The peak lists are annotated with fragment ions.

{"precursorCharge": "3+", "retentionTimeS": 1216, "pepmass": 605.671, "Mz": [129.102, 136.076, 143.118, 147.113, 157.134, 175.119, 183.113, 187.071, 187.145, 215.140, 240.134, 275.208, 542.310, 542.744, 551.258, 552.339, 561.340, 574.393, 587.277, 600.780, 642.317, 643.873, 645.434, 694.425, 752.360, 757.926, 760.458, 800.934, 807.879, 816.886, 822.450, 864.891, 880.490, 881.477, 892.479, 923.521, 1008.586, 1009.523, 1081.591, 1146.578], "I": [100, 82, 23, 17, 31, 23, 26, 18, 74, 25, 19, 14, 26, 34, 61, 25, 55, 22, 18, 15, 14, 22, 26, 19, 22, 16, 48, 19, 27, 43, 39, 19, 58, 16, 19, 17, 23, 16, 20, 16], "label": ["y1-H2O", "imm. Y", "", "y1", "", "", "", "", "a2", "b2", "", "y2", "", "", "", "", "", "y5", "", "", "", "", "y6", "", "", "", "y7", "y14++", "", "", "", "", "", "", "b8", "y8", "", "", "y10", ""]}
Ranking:
1. TLEKYVGTYDATVVKK (firm)
Monoisotopic mass: 1813.9826 Da | Bonds covered: 8 of 15 | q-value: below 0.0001 | Protein match: Glutamyl-tRNA(Gln) amidotransferase subunit A (gatA, Q6LX43) | Observed mass: 1813.991 Da | Order not fixed by the main ion series: T1-L2, E3-V6, G7-T8, T12-V14

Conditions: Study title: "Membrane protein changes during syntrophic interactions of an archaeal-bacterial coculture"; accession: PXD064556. The study's record names Nitratidesulfovibrio vulgaris str. Hildenborough and Methanococcus maripaludis S2. Sample conditions: treatment: monoculture; material: whole cells; medium: CCMA medium, anaerobic, 37 °C; time: stationary phase. The protease used was trypsin. How were the spectra acquired? On Orbitrap Exploris 480, using HCD.